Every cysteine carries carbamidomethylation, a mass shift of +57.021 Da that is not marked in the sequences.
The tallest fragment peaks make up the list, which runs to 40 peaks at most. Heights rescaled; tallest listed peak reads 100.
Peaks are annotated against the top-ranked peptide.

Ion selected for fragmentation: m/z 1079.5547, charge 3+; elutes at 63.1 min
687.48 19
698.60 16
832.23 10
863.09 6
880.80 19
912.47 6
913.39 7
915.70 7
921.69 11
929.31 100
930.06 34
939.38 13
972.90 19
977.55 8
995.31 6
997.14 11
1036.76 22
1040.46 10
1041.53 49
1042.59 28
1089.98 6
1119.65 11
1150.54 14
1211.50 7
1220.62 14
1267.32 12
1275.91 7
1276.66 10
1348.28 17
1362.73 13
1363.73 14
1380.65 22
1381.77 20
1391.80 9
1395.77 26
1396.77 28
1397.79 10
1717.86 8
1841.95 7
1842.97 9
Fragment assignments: none
Assignment: no reliable match
Neutral mass: 3235.642 Da

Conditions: Organisms in this study: Mus musculus and Rattus norvegicus. The sample: material: brain membrane fraction; treatment: affinity purification with anti-NRX1A; method: Orbitrap Elite, CID top10. Proteolytic enzyme: trypsin. The fragmentation method was CID. MS2 resolution: low (0.5 m/z tolerance).